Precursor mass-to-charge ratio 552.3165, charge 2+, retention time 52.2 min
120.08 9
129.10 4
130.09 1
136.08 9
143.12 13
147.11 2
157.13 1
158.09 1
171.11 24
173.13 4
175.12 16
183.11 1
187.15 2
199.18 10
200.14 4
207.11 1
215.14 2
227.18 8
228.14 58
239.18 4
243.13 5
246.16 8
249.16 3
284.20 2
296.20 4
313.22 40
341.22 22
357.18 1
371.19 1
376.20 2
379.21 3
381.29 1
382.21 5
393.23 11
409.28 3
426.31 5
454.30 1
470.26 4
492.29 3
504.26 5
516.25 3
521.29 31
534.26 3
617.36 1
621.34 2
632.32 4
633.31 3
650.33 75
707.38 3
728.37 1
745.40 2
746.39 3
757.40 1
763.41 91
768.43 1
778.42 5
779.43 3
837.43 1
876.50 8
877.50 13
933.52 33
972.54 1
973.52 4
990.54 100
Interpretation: IGGLLEQFAR
Est. probability: 99%
PTMs: none; Molecular formula: C50H82N14O14; Calculated mass: 1102.6135 Da; Error: +4.5 ppm; Bonds covered: 9 of 9; Precursor neutral mass: 1102.618 Da
Fragment assignments:
175.12 y1
246.16 y2
393.23 y3
521.29 y4
650.33 y5
763.41 y6
382.21 y6²⁺
876.50 y7
933.52 y8
990.54 y9
171.11 b2
228.14 b3
341.22 b4
454.30 b5
158.09 y1-NH3
376.20 y3-NH3
504.26 y4-NH3
632.32 y5-H2O
745.40 y6-H2O
746.39 y6-NH3
973.52 y9-NH3
143.12 a2
200.14 a3
313.22 a4
426.31 a5
199.18 LL-CO internal
215.14 LE-CO internal
227.18 LL internal
243.13 LE internal
284.20 GLL internal
371.19 LEQ internal
120.08 imm F

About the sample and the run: Source species: Homo sapiens. Ions fragmented via HCD.